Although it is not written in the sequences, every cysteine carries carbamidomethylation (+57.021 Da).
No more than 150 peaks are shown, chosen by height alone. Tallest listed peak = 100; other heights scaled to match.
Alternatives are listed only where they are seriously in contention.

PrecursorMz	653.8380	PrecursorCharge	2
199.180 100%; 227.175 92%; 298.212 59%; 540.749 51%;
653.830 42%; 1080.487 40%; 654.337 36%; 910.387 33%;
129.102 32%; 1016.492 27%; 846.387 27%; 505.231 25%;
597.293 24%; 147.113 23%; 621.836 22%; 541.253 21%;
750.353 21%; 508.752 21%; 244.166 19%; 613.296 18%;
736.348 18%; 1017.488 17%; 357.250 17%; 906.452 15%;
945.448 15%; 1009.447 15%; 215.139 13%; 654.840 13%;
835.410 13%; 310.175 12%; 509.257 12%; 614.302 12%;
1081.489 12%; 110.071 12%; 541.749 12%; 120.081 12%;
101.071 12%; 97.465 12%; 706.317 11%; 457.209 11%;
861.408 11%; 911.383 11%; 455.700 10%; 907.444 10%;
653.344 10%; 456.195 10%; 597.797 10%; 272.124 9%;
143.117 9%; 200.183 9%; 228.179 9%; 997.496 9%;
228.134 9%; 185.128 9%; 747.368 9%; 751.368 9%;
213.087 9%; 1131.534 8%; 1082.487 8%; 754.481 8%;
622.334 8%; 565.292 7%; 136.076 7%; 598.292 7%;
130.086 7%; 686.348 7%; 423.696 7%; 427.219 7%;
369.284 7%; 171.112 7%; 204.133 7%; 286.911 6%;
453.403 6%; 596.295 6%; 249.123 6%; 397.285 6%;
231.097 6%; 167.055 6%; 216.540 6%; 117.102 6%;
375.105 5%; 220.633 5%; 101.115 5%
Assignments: y1 +K (147.113); y2 +Y (310.175); y3 +M[Oxidation] (457.209); y5 +GV (613.296); y6 +H (750.353); y7 +C (910.387); y7++ (455.700); y8 +V (1009.447); y8++ (505.231); y9 +A (1080.487); y9++ (540.749); y10++ +L (597.293); b2 +IL (227.175); b3 +A (298.212); b4 +V (397.285); b9 (997.496); y1-H2O (129.102); y1-NH3 (130.086); y7-CH4SO (846.387); y7-CH4SO++ (423.696); y8-CH4SO (945.448); y9-CH4SO (1016.492); y9-CH4SO++ (508.752); y10-CH4SO++ (565.292); a2 (199.180); a4 (369.284); prec-CH4SO++ (621.836); prec++ (653.830); AV-CO internal (143.117); AV internal (171.112); LA internal (185.128); H immonium (110.071); Y immonium (136.076); a2 isotope (200.183); b2 isotope (228.179); y7++ isotope (456.195); y9-CH4SO++ isotope (509.257); y9++ isotope (541.253); y9++ 2nd isotope (541.749); y10++ isotope (597.797); y10++ 2nd isotope (598.292); y5 isotope (614.302); prec-CH4SO++ isotope (622.334); prec++ isotope (654.337); prec++ 2nd isotope (654.840); y6 isotope (751.368); y7 isotope (911.383); y9-CH4SO isotope (1017.488); y9 isotope (1081.489); y9 2nd isotope (1082.487)
Possible identities:
1. ILAVCHGVM[Oxidation]YK (99%)
Modified residues: oxidation on M9
Formula: C58H95N15O15S2
Precursor error: +3.1 ppm
Matched intensity: 77%
Cleavages seen: 9 of 10
Source protein: Gamma-tubulin complex component 4 (TUBGCP4, Q9UGJ1)
Protein positions: 175-185
Organism: Homo sapiens
Neutral mass: 1305.661 Da

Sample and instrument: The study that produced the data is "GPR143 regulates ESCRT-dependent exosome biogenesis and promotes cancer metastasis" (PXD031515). The sample was obtained from Homo sapiens. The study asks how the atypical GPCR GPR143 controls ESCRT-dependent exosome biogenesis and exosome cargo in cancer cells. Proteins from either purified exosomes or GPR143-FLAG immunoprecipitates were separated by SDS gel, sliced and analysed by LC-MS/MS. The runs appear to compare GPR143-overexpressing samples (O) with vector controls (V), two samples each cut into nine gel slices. Instrument for these spectra: Q Exactive.